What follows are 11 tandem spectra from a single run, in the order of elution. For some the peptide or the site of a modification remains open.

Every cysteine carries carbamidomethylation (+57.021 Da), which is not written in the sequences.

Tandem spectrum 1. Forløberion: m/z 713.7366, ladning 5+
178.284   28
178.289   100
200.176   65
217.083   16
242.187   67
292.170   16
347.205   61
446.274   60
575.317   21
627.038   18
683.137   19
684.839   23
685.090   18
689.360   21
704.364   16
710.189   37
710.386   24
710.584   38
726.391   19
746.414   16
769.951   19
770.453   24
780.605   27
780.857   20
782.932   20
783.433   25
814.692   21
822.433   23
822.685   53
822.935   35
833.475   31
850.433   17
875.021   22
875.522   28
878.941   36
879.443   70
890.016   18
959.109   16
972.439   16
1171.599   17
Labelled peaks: 347.205 -> y3 +ATR, 446.274 -> y4 +V, 575.317 -> y5 +E, 689.360 -> y6 +N, 217.083 -> b2 +SE, 959.109 -> b26+++
Matches: {"SEMCLVMEQMGLVVEAHHHEVATAGQNEVATR via the M+1 peak": "40%", "SEMCLVMEQ[Deamidated]MGLVVEAHHHEVATAGQNEVATR": "10%", "SEMCLVMEQMGLVVEAHHHEVATAGQ[Deamidated]NEVATR": "10%", "something unlisted": "40%"}

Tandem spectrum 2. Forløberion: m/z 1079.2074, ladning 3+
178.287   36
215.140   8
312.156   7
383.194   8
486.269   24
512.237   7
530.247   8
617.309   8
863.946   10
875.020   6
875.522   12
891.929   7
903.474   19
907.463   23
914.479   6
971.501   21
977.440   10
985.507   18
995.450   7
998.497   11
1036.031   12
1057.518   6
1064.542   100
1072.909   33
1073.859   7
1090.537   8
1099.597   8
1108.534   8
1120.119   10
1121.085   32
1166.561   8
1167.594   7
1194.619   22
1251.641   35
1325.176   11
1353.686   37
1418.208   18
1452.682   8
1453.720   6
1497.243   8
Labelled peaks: 486.269 -> y5, 617.309 -> y6 +M, 914.479 -> y9 +PSI, 971.501 -> y10 +G, 1099.597 -> y11 +K, 863.946 -> y18++, 907.463 -> y19++ +S, 985.507 -> y21++ +GV, 1036.031 -> y22++ +T, 1064.542 -> y23++ +G, 1121.085 -> y24++ +I, 1194.619 -> y25++ +F, 1251.641 -> y26++ +N, 1325.176 -> y27++ +F, 1353.686 -> y28++ +G, 1418.208 -> y29++ +E, 1453.720 -> y30++ +A, 1497.243 -> y31++ +S, 998.497 -> y31+++, 530.247 -> b5, 995.450 -> b9, 1108.534 -> b10 +I, 312.156 -> b3-H2O, 383.194 -> b4-H2O, 512.237 -> b5-H2O, 977.440 -> b9-H2O, 215.140 -> a2
Matches: {"ELSAEGFNFIGTGVSGGE[Methyl]EGALKGPSIMPGGQK": "40%", "ELSAEGFNFIGTGVSGGEE[Methyl]GALKGPSIMPGGQK": "40%", "something unlisted": "20%"}
The peaks do not settle the modification site.

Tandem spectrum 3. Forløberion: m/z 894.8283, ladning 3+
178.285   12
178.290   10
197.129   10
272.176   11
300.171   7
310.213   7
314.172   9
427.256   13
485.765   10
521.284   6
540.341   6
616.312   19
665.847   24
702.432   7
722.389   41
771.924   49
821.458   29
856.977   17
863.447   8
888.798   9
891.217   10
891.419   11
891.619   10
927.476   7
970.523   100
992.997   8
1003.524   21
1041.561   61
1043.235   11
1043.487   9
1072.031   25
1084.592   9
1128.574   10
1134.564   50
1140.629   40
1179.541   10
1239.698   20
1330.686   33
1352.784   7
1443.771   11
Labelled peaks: 970.523 -> y8, 485.765 -> y8++, 1041.561 -> y9 +A, 521.284 -> y9++, 1140.629 -> y10 +V, 1239.698 -> y11 +V, 1352.784 -> y12 +I, 702.432 -> b7, 1003.524 -> b10 +DAD, 1134.564 -> b11 +M, 616.312 -> b12++ +P, 1330.686 -> b13 +V, 665.847 -> b13++, 1443.771 -> b14 +I, 722.389 -> b14++, 771.924 -> b15++ +V, 821.458 -> b16++ +V, 856.977 -> b17++ +A, 197.129 -> int(PV), 310.213 -> int(PVI)
Matches: {"HGPLALIDADMPVIVVAPNNE[Methyl]LLEK": "20%", "HGPLALIDADMPVIVVAPNNELLE[Methyl]K": "20%", "something unlisted": "60%"}
The peaks do not settle the modification site.

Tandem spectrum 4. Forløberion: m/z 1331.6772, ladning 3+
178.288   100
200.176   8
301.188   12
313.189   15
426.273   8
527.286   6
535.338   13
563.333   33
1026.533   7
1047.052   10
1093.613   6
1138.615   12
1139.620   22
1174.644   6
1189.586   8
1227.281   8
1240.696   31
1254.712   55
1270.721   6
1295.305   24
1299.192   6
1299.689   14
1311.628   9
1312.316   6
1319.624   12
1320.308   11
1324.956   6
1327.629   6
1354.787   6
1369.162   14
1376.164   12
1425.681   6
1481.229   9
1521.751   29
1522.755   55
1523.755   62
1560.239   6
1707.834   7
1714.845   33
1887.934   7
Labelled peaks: 1481.229 -> y27++, 313.189 -> b3 +AIQ, 426.273 -> b4 +L, 563.333 -> b5 +H, 1174.644 -> b11, 1319.624 -> b24++, 1369.162 -> b25++ +V, 1425.681 -> b26++ +L, 1523.755 -> b28-H2O++, 535.338 -> a5
Matches: {"AIQLHPLVCAAYNADFDGDQMAVHVLLTLEAQLEAR": "40%", "something unlisted": "60%"}

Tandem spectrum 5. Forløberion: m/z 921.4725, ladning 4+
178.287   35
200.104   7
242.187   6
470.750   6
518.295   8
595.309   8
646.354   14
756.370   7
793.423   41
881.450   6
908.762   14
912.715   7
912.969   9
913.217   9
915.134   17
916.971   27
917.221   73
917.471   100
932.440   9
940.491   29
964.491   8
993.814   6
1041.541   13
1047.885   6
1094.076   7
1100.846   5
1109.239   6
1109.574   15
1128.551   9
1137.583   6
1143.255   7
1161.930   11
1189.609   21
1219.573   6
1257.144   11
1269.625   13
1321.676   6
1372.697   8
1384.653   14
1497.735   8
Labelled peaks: 518.295 -> y4, 646.354 -> y5 +Q, 793.423 -> y6 +F, 940.491 -> y7 +F, 470.750 -> y7++, 1041.541 -> y8 +T, 1269.625 -> y11 +GGN, 1384.653 -> y12 +D, 1497.735 -> y13 +I, 1109.239 -> y30+++, 1161.930 -> y32+++ +GT, 200.104 -> b3 +AGA, 1321.676 -> b27++, 881.450 -> b27+++, 915.134 -> b28+++ +T, 916.971 -> parent-H2O++++, 917.221 -> parent-NH3++++, 242.187 -> int(LK), 917.471 -> parent-NH3++++ M+1, 1109.574 -> y30+++ M+1
Matches: {"AGAGTDAAIDSLKPYLDKGDIIIDGGNTFFQD[Methyl]TIR": "35%", "something unlisted": "65%"}

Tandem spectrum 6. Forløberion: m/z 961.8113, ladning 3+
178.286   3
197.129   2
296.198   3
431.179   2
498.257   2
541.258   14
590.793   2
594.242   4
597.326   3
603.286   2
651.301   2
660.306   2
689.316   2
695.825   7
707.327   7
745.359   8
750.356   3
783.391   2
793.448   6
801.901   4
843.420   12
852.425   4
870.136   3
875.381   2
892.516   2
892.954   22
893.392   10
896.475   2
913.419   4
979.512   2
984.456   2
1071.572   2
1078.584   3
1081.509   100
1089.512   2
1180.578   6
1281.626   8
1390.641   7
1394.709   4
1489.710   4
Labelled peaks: 603.286 -> y5, 750.356 -> y6 +F, 913.419 -> y7 +Y, 984.456 -> y8 +A, 1081.509 -> y9 +P, 541.258 -> y9++, 1180.578 -> y10 +V, 590.793 -> y10++, 1281.626 -> y11 +T, 1394.709 -> y12 +I, 431.179 -> b4, 594.242 -> b5 +Y, 707.327 -> b6 +L, 893.392 -> b8 +GE, 1089.512 -> b10 +PV, 1390.641 -> b13 +TEA, 1489.710 -> b14 +V, 689.316 -> b6-H2O, 875.381 -> b8-H2O, 197.129 -> int(PV), 498.257 -> int(PVTEA), 597.326 -> int(PVTEAV)
Matches: {"TAE[Methyl]DYLGEPVTEAVITVPAYFNDAQR": "60%", "TAED[Methyl]YLGEPVTEAVITVPAYFNDAQR": "25%", "something unlisted": "15%"}
The peaks do not settle the modification site.

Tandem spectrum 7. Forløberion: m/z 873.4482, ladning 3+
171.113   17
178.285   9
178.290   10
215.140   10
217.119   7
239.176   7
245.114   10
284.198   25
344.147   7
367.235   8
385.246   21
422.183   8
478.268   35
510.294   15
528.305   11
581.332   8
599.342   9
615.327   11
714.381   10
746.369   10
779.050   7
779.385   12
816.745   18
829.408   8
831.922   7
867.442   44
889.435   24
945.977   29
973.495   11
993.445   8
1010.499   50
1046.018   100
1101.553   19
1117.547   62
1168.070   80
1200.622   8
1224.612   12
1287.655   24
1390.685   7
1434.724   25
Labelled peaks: 478.268 -> y4, 615.327 -> y5 +H, 746.369 -> y6 +M, 973.495 -> y8 +NL, 1101.553 -> y9 +Q, 1200.622 -> y10 +V, 1287.655 -> y11 +S, 1434.724 -> y12 +F, 831.922 -> y14++ +DI, 889.435 -> y15++ +D, 945.977 -> y16++ +L, 1010.499 -> y17++ +E, 1046.018 -> y18++ +A, 1117.547 -> y19++ +E[Methyl], 1168.070 -> y20++ +T, 779.050 -> y20+++, 1224.612 -> y21++ +L, 816.745 -> y21+++, 171.113 -> b2 +GL, 284.198 -> b3 +L, 385.246 -> b4 +T, 528.305 -> b5 +E[Methyl], 599.342 -> b6 +A, 367.235 -> b4-H2O, 510.294 -> b5-H2O, 581.332 -> b6-H2O, 867.442 -> parent-H2O+++, 215.140 -> int(LT), 217.119 -> int(TE[Methyl]-CO), 245.114 -> int(TE[Methyl]), 344.147 -> int(E[Methyl]AE), 779.385 -> y20+++ M+1
Matches: {"GLLTE[Methyl]AELDDIFSVQNLMHPAYK": "90%"}
Monoisotopic mass: 2617.3098 Da
Bond coverage: 16 of 22
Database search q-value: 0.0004

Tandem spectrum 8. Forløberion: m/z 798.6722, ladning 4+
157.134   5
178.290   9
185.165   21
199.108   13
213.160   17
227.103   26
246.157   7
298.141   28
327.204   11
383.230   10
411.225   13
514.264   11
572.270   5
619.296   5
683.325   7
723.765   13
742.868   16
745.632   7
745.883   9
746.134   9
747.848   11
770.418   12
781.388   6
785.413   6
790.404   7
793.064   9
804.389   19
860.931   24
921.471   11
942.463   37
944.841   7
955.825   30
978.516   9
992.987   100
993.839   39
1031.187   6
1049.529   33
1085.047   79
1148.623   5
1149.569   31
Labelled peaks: 619.296 -> y5, 978.516 -> y8 +VFI, 1148.623 -> y10 +GI, 921.471 -> y16++, 955.825 -> y25+++, 993.839 -> y26+++ +N, 745.632 -> y26++++, 213.160 -> b2 +LV, 327.204 -> b3 +N, 185.165 -> a2, 745.883 -> y26++++ M+1, 746.134 -> y26++++ M+2
Matches: {"LVNPEELKQDAIDAVE[Methyl]QHGIVFIDEIDK": "20%", "LVNPEELKQDAID[Methyl]AVEQHGIVFIDEIDK": "10%", "something unlisted": "70%"}
The peaks do not settle the modification site.

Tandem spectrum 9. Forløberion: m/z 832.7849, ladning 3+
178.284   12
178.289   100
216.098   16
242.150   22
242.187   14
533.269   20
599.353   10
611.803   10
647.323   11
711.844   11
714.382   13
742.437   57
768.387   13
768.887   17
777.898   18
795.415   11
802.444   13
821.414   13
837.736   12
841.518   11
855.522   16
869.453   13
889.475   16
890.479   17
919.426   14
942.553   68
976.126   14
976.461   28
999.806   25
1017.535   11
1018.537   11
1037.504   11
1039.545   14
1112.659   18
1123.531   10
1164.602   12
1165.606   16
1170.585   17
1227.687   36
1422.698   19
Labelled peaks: 742.437 -> y6, 855.522 -> y7 +L, 942.553 -> y8 +S, 1112.659 -> y10 +GI, 1227.687 -> y11 +D, 599.353 -> b6, 714.382 -> b7 +D, 1039.545 -> b10 +PLD, 1170.585 -> b11 +M, 777.898 -> b15++, 821.414 -> b16++ +S, 768.887 -> b15-H2O++
Matches: {"SKGNVIDPLDMVDGISLPELLE[Methyl]K": "20%", "SKGNVIDPLDMVDGISLPE[Methyl]LLEK": "20%", "something unlisted": "60%"}
The peaks do not settle the modification site.

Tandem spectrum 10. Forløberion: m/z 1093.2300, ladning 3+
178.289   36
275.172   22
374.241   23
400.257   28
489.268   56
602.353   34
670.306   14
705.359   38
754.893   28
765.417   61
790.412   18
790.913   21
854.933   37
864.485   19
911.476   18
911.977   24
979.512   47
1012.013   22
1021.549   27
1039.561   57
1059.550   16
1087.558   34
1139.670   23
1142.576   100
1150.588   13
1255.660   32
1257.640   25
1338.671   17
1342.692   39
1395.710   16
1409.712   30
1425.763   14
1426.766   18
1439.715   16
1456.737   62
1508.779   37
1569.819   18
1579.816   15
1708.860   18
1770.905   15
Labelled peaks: -
Matches: no peptide assigned

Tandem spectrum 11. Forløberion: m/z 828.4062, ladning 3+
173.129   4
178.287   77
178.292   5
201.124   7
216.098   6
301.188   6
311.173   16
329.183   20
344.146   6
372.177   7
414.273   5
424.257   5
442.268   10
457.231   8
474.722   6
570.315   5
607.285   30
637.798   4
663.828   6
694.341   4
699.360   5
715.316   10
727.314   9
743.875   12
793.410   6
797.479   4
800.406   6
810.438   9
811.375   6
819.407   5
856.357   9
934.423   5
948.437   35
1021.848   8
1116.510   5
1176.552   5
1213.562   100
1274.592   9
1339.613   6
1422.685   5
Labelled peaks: 948.437 -> y8, 474.722 -> y8++, 1176.552 -> y10 +DL, 1339.613 -> y11 +Y, 201.124 -> b2 +SI, 797.479 -> b8, 1422.685 -> b13, 727.314 -> y12-NH3++, 173.129 -> a2
Matches: {"SIVEAALLDTMYDLPSMEDVE[Methyl]K": "15%", "SIVEAALLDTMYDLPSME[Methyl]DVEK": "15%", "SIVEAALLDTMYDLPSMED[Methyl]VEK": "5%", "something unlisted": "65%"}
The peaks do not settle the modification site.

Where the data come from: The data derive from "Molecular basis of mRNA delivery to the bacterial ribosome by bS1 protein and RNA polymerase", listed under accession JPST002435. Organism: Escherichia coli. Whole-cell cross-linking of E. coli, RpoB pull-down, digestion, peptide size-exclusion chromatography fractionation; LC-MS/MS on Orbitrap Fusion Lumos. Experimental condition: fraction: peptide SEC fraction 6. Digestion of the proteins employed trypsin. The spectra come from Orbitrap Fusion Lumos, and fragmentation was by HCD.